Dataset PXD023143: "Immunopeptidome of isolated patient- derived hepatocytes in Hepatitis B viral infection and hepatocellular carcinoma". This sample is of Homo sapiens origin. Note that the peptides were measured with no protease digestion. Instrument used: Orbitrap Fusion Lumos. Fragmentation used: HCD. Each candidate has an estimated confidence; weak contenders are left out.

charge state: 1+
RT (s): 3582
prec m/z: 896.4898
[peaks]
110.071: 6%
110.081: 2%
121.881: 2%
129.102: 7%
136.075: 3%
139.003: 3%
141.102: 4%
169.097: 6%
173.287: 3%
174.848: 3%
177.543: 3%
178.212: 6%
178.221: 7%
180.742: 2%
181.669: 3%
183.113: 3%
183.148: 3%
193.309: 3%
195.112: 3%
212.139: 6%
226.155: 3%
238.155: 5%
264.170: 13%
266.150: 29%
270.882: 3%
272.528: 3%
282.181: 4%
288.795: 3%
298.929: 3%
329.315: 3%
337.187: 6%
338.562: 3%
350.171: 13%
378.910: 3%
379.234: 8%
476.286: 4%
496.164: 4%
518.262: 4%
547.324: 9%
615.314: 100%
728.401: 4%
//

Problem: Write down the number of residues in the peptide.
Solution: 9 residues.

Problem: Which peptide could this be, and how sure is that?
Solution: APLPPAPAY
Confidence: 0.99

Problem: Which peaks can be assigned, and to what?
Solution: 136.075 = Y immonium; 141.102 = a2; 169.097 = b2; 195.112 = int PP; 266.150 = int PPA; 282.181 = b3; 337.187 = int PAPA; 350.171 = y3; 379.234 = b4; 476.286 = b5; 518.262 = y5; 547.324 = b6; 615.314 = y6; 728.401 = y7